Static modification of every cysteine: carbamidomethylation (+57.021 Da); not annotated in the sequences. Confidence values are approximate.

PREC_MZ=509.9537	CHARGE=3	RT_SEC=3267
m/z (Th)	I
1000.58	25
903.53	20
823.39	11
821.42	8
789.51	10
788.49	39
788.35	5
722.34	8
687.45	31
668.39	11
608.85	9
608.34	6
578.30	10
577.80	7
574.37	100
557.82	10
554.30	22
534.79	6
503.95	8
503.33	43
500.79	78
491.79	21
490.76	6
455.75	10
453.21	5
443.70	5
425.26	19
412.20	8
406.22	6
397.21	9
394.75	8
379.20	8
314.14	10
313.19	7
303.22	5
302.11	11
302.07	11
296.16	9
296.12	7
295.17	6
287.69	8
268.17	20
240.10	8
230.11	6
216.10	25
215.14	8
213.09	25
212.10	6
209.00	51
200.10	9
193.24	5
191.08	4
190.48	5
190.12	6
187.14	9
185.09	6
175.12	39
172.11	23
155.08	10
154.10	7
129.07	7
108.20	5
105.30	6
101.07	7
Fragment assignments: y1 175.12, y2 303.22, y4 503.33, y5 574.37, y5++ 287.69, y6 687.45, y7 788.49, y7++ 394.75, y8 903.53, y9 1000.58, y9++ 500.79, y10++ 557.82, y11++ 608.34, b2 200.10, b3 313.19, y9-H2O++ 491.79, b3-H2O 295.17, b3-NH3 296.16, b4-NH3 397.21, b7-H2O 722.34, b8-H2O 823.39, a1 101.07, a2 172.11, p-H2O+++ 503.95, int. PD-CO 185.09, int. IT-CO 187.14, int. NP 212.10, int. PD 213.09, int. IT 215.14, int. TN 216.10, int. PDT-H2O 296.12, int. PDT 314.14, y11++ isotope 608.85
Potential peptides: {"QAITNPDTIASIKR": "99%"}
Modified residues: none; Theoretical neutral mass: 1526.8417 Da; Bond coverage: 11 of 13; Source protein: Chaperone protein DnaK (dnaK, A0A3Q8CM07); Position in protein: 56-69; Observed mass: 1526.839 Da

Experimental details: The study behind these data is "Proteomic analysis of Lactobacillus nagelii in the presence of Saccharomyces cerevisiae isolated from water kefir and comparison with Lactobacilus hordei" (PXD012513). Sample details: organism: Liquorilactobacillus hordei; strain: TMW 1.1822; material: whole culture cells; treatment: none (single culture); time: 10 hour; medium: water kefir medium. The digesting enzyme was trypsin. Peptides were fragmented with HCD and the spectra were recorded on Q Exactive HF.